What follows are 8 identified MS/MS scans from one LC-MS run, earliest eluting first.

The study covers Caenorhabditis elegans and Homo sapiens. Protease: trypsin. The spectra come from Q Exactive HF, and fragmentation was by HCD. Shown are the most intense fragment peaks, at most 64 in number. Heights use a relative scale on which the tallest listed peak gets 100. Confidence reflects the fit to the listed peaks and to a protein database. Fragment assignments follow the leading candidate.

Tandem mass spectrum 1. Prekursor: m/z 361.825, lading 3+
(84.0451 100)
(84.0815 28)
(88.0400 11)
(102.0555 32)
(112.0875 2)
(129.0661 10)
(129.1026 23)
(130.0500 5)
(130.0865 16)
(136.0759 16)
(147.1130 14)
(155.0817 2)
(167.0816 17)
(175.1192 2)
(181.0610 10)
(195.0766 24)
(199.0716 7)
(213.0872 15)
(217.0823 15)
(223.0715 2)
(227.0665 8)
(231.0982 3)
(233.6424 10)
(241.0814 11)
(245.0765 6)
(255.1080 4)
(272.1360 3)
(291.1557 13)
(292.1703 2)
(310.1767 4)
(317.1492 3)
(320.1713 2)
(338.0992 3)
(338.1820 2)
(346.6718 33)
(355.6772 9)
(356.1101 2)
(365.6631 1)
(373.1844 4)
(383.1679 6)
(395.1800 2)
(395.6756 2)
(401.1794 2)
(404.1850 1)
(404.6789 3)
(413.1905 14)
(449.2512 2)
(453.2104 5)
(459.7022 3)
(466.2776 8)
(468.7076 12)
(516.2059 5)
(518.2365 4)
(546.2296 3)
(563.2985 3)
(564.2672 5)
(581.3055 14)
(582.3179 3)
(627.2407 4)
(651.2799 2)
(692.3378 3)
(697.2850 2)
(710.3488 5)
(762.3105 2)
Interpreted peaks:
* 147.1130 = y1 +K
* 310.1767 = y2 +Y
* 466.2776 = y3 +R
* 233.6424 = y3(2+)
* 581.3055 = y4 +D
* 291.1557 = y4(2+)
* 710.3488 = y5 +E
* 355.6772 = y5(2+)
* 413.1905 = y6(2+) +D
* 129.1026 = y1-H2O
* 130.0865 = y1-NH3
* 449.2512 = y3-NH3
* 563.2985 = y4-H2O
* 692.3378 = y5-H2O
* 346.6718 = y5-H2O(2+)
* 404.1850 = y6-H2O(2+)
* 404.6789 = y6-NH3(2+)
* 468.7076 = y7-H2O(2+)
* 241.0814 = b2-H2O
* 356.1101 = b3-H2O
* 102.0555 = a1
* 231.0982 = a2
* 383.1679 = int EDR-H2O
* 401.1794 = int EDR
* 516.2059 = int DEDR
* 84.0451 = imm. E-H2O
* 84.0815 = imm. K-NH3
* 88.0400 = imm. D
* 112.0875 = imm. R-NH3
* 136.0759 = imm. Y
Peptide call: EEDEDRYK (confidence 0.99)
Mods: none; Source protein: Large ribosomal subunit protein uL18 (rpl-5, P49405); Taxon: Caenorhabditis elegans

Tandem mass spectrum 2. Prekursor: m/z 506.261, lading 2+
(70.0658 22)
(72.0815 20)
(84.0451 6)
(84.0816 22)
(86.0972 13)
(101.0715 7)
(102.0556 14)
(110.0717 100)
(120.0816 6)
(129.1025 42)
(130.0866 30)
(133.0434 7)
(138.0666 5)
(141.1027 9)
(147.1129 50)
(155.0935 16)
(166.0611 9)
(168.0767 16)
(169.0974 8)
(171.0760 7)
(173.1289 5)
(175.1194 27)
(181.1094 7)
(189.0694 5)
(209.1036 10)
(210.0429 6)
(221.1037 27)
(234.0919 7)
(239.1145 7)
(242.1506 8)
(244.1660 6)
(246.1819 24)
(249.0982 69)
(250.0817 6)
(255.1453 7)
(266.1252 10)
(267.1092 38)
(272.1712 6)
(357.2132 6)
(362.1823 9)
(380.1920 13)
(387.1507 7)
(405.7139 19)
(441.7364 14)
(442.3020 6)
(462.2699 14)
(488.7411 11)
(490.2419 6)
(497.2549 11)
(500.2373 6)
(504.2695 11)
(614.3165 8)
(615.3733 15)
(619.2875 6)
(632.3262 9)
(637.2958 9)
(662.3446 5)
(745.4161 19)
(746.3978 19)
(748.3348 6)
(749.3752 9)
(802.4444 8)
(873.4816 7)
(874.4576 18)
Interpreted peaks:
* 147.1129 = y1 +K
* 246.1819 = y2 +V
* 504.2695 = y4 +EE
* 632.3262 = y5 +Q
* 745.4161 = y6 +I
* 441.7364 = y7(2+) +H
* 267.1092 = b2 +EH
* 380.1920 = b3 +I
* 637.2958 = b5 +QE
* 129.1025 = y1-H2O
* 130.0866 = y1-NH3
* 357.2132 = y3-H2O
* 614.3165 = y5-H2O
* 249.0982 = b2-H2O
* 362.1823 = b3-H2O
* 490.2419 = b4-H2O
* 619.2875 = b5-H2O
* 748.3348 = b6-H2O
* 102.0556 = a1
* 239.1145 = a2
* 497.2549 = prec-H2O(2+)
* 242.1506 = int IQ
* 387.1507 = int QEE
* 500.2373 = int IQEE
* 72.0815 = imm. V
* 84.0451 = imm. E-H2O
* 84.0816 = imm. K-NH3
* 86.0972 = imm. L/I
* 101.0715 = imm. Q
* 110.0717 = imm. H
Peptide call: EHIQEEVK (confidence 0.99)
Mods: none; Source protein: ATPase inhibitor mai-2, mitochondrial (mai-2, O44441); Taxon: Caenorhabditis elegans

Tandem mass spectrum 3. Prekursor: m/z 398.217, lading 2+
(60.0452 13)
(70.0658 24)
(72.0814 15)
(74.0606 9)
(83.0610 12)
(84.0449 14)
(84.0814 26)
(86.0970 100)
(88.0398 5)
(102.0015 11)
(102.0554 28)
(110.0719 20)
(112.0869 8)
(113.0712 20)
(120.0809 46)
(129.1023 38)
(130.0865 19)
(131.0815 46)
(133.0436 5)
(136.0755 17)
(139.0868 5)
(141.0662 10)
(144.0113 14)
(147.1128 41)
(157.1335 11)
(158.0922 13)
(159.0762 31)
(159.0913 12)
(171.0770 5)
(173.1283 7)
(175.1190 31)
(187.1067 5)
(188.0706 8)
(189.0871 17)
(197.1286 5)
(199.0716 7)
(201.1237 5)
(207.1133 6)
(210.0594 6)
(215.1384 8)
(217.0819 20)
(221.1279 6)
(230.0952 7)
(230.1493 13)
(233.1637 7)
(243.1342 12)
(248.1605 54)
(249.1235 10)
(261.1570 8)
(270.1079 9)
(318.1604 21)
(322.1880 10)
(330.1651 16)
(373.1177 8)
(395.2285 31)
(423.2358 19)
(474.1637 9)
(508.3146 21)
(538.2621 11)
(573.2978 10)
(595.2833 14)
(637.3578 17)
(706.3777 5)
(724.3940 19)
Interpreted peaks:
* 147.1128 = y1 +K
* 248.1605 = y2 +T
* 395.2285 = y3 +F
* 508.3146 = y4 +L
* 637.3578 = y5 +E
* 724.3940 = y6 +S
* 159.0762 = b2 +AS
* 129.1023 = y1-H2O
* 130.0865 = y1-NH3
* 230.1493 = y2-H2O
* 706.3777 = y6-H2O
* 141.0662 = b2-H2O
* 270.1079 = b3-H2O
* 131.0815 = a2
* 189.0871 = int SE-CO
* 199.0716 = int SE-H2O
* 215.1384 = int EL-CO
* 217.0819 = int SE
* 221.1279 = int FT-CO
* 243.1342 = int EL
* 249.1235 = int FT
* 330.1651 = int SEL
* 60.0452 = imm. S
* 74.0606 = imm. T
* 84.0449 = imm. E-H2O
* 84.0814 = imm. K-NH3
* 86.0970 = imm. L/I
* 102.0554 = imm. E
* 120.0809 = imm. F
Peptide call: ASELFTK (confidence 0.99)
Mods: none

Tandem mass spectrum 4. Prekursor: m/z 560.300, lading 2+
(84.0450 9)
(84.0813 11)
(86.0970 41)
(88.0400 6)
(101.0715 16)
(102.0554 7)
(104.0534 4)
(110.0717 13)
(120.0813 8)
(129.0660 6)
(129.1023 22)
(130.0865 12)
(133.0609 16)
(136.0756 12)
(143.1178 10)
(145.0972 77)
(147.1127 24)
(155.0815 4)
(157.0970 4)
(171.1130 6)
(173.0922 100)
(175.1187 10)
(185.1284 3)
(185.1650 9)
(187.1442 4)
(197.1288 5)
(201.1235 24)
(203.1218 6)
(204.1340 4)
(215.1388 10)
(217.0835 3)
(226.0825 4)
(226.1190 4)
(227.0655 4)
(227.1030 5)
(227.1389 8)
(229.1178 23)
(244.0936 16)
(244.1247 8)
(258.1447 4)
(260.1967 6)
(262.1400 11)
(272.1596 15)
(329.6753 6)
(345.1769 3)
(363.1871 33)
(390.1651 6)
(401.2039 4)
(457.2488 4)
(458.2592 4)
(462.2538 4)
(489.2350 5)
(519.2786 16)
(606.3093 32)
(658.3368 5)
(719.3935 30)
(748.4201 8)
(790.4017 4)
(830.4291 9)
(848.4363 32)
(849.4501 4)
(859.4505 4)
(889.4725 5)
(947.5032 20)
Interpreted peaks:
* 147.1127 = y1 +K
* 262.1400 = y2 +D
* 363.1871 = y3 +T
* 462.2538 = y4 +V
* 519.2786 = y5 +G
* 606.3093 = y6 +S
* 719.3935 = y7 +L
* 848.4363 = y8 +E
* 947.5032 = y9 +V
* 173.0922 = b2 +TA
* 272.1596 = b3 +V
* 401.2039 = b4 +E
* 658.3368 = b7 +LSG
* 129.1023 = y1-H2O
* 130.0865 = y1-NH3
* 345.1769 = y3-H2O
* 830.4291 = y8-H2O
* 155.0815 = b2-H2O
* 145.0972 = a2
* 143.1178 = int AV-CO
* 157.0970 = int GV
* 171.1130 = int AV
* 201.1235 = int LS
* 217.0835 = int TD
* 229.1178 = int VE
* 258.1447 = int LSG
* 84.0450 = imm. E-H2O
* 84.0813 = imm. K-NH3
* 86.0970 = imm. L/I
* 88.0400 = imm. D
* 102.0554 = imm. E
Peptide call: TAVELSGVTDK (confidence 0.99)
Mods: none; Source protein: Coronin-7 (pod-1, K8ESK9); Taxon: Caenorhabditis elegans

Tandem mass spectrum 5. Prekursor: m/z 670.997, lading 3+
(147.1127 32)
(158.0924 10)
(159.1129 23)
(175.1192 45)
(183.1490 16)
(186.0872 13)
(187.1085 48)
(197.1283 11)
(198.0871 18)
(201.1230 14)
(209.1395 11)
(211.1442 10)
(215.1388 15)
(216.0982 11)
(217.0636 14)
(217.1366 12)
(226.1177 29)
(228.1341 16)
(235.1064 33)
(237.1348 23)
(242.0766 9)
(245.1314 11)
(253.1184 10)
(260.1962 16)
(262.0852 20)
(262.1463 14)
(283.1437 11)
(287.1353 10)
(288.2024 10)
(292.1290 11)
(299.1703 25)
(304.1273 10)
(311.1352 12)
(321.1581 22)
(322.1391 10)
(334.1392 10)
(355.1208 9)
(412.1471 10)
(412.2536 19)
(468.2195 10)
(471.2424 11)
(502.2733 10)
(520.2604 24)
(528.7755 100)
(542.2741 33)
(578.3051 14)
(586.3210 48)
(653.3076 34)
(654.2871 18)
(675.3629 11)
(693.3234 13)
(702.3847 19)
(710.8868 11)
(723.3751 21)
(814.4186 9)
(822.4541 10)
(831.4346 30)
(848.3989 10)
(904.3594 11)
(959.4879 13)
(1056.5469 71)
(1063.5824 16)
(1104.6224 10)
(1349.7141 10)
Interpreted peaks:
* 147.1127 = y1 +K
* 586.3210 = y5
* 723.3751 = y6 +H
* 822.4541 = y7 +V
* 1063.5824 = y9 +LQ
* 1349.7141 = y12 +GTQ
* 675.3629 = y12(2+)
* 710.8868 = y13(2+) +A
* 262.0852 = b2 +M[Oxidation]N
* 198.0871 = b2-CH4SO
Peptide call: M[Oxidation]NNGSAAGTQLQVHPNLDK (confidence 0.90)
Mods: oxidation on M1; Source protein: Probable coatomer subunit delta (copd-1, Q09236); Taxon: Caenorhabditis elegans

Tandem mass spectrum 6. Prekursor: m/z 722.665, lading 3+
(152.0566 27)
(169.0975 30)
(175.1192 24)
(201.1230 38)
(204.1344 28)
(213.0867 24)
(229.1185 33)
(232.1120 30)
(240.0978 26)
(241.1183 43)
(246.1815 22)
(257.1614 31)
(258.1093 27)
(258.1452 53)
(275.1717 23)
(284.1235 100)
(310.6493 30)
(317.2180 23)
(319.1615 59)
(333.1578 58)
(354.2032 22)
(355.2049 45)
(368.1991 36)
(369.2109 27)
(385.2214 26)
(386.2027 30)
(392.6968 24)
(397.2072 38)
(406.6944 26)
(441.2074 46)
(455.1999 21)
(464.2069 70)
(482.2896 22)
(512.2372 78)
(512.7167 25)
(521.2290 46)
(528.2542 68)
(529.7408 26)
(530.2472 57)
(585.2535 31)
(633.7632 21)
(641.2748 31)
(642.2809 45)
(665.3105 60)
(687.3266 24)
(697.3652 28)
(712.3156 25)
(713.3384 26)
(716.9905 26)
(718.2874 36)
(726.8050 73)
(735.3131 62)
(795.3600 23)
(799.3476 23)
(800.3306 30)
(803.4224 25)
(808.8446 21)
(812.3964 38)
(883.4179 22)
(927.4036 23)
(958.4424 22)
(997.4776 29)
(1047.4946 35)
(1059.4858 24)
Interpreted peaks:
* 275.1717 = y2 +QK
* 697.3652 = y5 +FFQ
* 812.3964 = y6 +D
* 883.4179 = y7 +A
* 997.4776 = y8 +N
* 528.2542 = b4
* 665.3105 = b5 +H
* 333.1578 = b5(2+)
* 406.6944 = b6(2+) +F
* 927.4036 = b7 +D
* 464.2069 = b7(2+)
* 521.2290 = b8(2+) +N
* 585.2535 = b9(2+) +Q
* 642.2809 = b10(2+) +N
* 735.3131 = b12(2+) +AD
* 808.8446 = b13(2+) +F
* 257.1614 = y2-H2O
* 258.1452 = y2-NH3
* 385.2214 = y3-H2O
* 386.2027 = y3-NH3
* 795.3600 = b6-NH3
* 455.1999 = b7-H2O(2+)
* 512.7167 = b8-NH3(2+)
* 633.7632 = b10-NH3(2+)
* 726.8050 = b12-NH3(2+)
* 800.3306 = b13-NH3(2+)
* 716.9905 = prec-NH3(3+)
Peptide call: QRQDHFDNQNADFFQQK (confidence 0.98)
Mods: none; Source protein: Peptidase S28 (pcp-3, O02252); Taxon: Caenorhabditis elegans

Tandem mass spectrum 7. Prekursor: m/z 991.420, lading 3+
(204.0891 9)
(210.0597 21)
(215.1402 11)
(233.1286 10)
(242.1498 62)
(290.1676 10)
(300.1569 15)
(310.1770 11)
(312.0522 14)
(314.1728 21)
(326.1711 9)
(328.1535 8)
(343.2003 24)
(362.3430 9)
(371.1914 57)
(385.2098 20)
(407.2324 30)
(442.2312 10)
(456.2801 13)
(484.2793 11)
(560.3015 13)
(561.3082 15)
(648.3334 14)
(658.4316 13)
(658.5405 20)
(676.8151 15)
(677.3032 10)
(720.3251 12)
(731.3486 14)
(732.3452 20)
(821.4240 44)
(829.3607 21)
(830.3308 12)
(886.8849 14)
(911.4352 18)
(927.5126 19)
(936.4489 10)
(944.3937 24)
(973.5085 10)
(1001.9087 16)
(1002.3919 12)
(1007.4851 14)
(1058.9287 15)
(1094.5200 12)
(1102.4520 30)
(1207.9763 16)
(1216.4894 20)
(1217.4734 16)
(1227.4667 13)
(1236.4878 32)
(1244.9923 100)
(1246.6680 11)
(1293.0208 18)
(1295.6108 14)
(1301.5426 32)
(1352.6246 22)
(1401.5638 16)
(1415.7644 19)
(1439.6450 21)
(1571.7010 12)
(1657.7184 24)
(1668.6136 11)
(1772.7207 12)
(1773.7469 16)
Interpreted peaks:
* 310.1770 = y2 +YK
* 407.2324 = y3 +P
* 821.4240 = y6 +ERE
* 936.4489 = y7 +D
* 1007.4851 = y8 +A
* 1094.5200 = y9 +S
* 1295.6108 = y11 +SN
* 1352.6246 = y12 +G
* 676.8151 = y12(2+)
* 1439.6450 = y13 +S
* 720.3251 = y13(2+)
* 1657.7184 = y15 +SM
* 829.3607 = y15(2+)
* 1772.7207 = y16 +D
* 886.8849 = y16(2+)
* 944.3937 = y17(2+) +D
* 1001.9087 = y18(2+) +D
* 1058.9287 = y19(2+) +N
* 1102.4520 = y20(2+) +S
* 1216.4894 = y23(2+) +GGN
* 1244.9923 = y24(2+) +G
* 1301.5426 = y25(2+) +L
* 1401.5638 = y27(2+) +AE
* 242.1498 = b3 +AVA
* 371.1914 = b4 +E
* 484.2793 = b5 +L
* 1207.9763 = y23-NH3(2+)
* 1236.4878 = y24-NH3(2+)
* 1293.0208 = y25-NH3(2+)
* 343.2003 = a4
* 300.1569 = int VAE
* 314.1728 = int AEL
Peptide call: AVAELGGGNSNDDDSMSGSNSADEREPYK (confidence 0.99)
Mods: none; Source protein: Ubiquitin carboxyl-terminal hydrolase (usp-4, V6CJY2); Taxon: Caenorhabditis elegans

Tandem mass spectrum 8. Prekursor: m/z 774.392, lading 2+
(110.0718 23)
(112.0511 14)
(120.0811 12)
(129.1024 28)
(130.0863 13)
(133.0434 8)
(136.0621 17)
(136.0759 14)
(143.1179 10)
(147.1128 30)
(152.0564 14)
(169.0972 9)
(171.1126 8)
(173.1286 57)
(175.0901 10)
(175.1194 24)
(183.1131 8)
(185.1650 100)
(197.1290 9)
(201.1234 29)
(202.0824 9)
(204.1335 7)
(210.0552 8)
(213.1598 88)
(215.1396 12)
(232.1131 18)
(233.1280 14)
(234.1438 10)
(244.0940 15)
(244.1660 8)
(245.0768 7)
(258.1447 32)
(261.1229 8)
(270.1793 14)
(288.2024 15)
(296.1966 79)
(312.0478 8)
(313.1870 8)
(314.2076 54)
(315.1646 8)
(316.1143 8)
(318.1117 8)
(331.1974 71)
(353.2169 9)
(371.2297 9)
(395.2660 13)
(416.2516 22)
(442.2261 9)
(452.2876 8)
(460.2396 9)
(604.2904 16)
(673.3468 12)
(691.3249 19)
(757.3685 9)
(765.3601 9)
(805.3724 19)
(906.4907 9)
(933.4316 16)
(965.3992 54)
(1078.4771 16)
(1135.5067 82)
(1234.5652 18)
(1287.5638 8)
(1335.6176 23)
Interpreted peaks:
* 147.1128 = y1 +K
* 234.1438 = y2 +S
* 331.1974 = y3 +P
* 460.2396 = y4 +E
* 604.2904 = y6 +GS
* 691.3249 = y7 +S
* 805.3724 = y8 +N
* 965.3992 = y9 +C[Carbamidomethyl]
* 1078.4771 = y10 +I
* 1135.5067 = y11 +G
* 1234.5652 = y12 +V
* 1335.6176 = y13 +T
* 213.1598 = b2 +VI
* 314.2076 = b3 +T
* 129.1024 = y1-H2O
* 130.0863 = y1-NH3
* 313.1870 = y3-H2O
* 442.2261 = y4-H2O
* 296.1966 = b3-H2O
* 395.2660 = b4-H2O
* 452.2876 = b5-H2O
* 185.1650 = a2
* 143.1179 = int GI-CO
* 171.1126 = int GI
* 173.1286 = int TV-CO
* 183.1131 = int TV-H2O
* 197.1290 = int IT-H2O
* 201.1234 = int TV
* 202.0824 = int NS
* 215.1396 = int IT
* 258.1447 = int TVG
* 270.1793 = int VGI
* 371.2297 = int ITVG
* 133.0434 = imm. C(cam)
Peptide call: VITVGIC[Carbamidomethyl]NSGSEPSK (confidence 0.99)
Mods: carbamidomethylation on C7; Source protein: VWFA domain-containing protein (kola-1, Q8IFX6); Taxon: Caenorhabditis elegans